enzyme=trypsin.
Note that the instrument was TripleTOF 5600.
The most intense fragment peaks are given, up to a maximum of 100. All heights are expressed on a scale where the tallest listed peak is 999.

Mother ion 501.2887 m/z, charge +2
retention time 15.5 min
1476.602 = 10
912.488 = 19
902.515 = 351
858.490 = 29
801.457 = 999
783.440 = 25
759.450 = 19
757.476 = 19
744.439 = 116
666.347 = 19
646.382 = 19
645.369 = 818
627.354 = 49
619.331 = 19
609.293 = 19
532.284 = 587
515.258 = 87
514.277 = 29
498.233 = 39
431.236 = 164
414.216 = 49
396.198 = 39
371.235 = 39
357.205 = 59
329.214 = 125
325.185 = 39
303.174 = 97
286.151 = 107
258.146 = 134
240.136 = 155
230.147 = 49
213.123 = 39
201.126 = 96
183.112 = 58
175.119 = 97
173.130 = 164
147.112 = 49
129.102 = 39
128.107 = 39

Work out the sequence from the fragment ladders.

With a charge of 2+, the precursor at m/z 501.2887 amounts to 1000.563 Da as a neutral molecule.

For the y series, read from the C-terminus and start from water plus a proton (19.018):
y1 175.119: +156.101 = R
y 303.174: +128.055 = maybe Q, or A + G; order not shown
y 431.236: +128.062 = Q
y 532.284: +101.048 = T
y 645.369: +113.085 = L/I
y 744.439: +99.070 = V
y 801.457: +57.018 = G
y 902.515: +101.058 = T
Gap from the last y ion to MH+: 99.06 = V

With a proton (1.007) as the starting point, the b ladder from the N-terminus reads:
b2 201.126: +200.119 = maybe L/I + S, or T + V; order not shown
b3 258.146: +57.020 = G

Reading, N- to C-terminus: VTGVLTQ[128.055 Da]R (unresolved stretches are given as masses). Each L may be isoleucine.

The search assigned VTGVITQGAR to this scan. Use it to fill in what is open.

128.055 = GA (calculated 128.059)
Whole peptide: calculated 1000.567 Da, measured 1000.563.

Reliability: confident, 99%
Annotation: y8 (801.457); y6 (645.369); y5 (532.284); y9 (902.515); a2 (173.130); y4 (431.236); b3-H2O (240.136); b3 (258.146); y7 (744.439); y3-NH3 (286.151); y1 (175.119); y3 (303.174); b2 (201.126); y5-NH3 (515.258); b2-H2O (183.112); a3 (230.147); y6-H2O (627.354); y5-H2O (514.277); y8-H2O (783.440)